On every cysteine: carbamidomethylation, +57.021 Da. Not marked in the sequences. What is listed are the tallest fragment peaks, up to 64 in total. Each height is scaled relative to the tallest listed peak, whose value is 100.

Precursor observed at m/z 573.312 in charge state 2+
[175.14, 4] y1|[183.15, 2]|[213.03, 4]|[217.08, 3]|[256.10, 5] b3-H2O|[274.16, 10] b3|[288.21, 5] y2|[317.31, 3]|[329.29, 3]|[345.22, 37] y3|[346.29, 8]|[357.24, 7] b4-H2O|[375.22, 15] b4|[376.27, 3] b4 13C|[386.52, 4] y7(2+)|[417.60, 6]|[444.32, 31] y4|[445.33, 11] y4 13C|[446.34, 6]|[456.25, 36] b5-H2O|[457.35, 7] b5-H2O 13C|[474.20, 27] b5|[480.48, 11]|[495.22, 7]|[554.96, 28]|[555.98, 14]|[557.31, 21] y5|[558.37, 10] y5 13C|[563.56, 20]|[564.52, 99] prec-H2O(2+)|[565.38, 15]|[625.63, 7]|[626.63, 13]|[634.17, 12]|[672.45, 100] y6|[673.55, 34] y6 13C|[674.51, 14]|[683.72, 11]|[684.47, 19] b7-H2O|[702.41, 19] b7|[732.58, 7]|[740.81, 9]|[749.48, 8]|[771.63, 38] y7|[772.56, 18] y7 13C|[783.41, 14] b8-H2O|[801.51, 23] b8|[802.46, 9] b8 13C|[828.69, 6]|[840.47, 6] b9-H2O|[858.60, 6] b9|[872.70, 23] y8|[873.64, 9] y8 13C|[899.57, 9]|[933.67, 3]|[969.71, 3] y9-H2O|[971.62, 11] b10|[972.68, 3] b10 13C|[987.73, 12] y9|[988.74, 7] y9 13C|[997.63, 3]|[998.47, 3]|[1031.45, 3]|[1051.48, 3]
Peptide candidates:
1. TGDTVDIVGLR [very high, 99%]
Mods: none; Share of listed intensity explained: 74%; Cleavages seen: 9 of 10; Measured neutral mass: 1144.609 Da; Order taken from the database: T1-G2

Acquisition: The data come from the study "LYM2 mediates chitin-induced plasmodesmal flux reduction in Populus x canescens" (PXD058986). The material is from Populus tremula x Populus alba. Sample conditions: strain: INRA 717-1B4; material: leaf; extract: chitin bead affinity pull-down, SDS-PAGE gel slice in-gel tryptic digest. Proteins were subjected to digestion with trypsin. MS instrument: LTQ Orbitrap Velos. Low-resolution MS/MS; allow 0.5 m/z on fragment masses.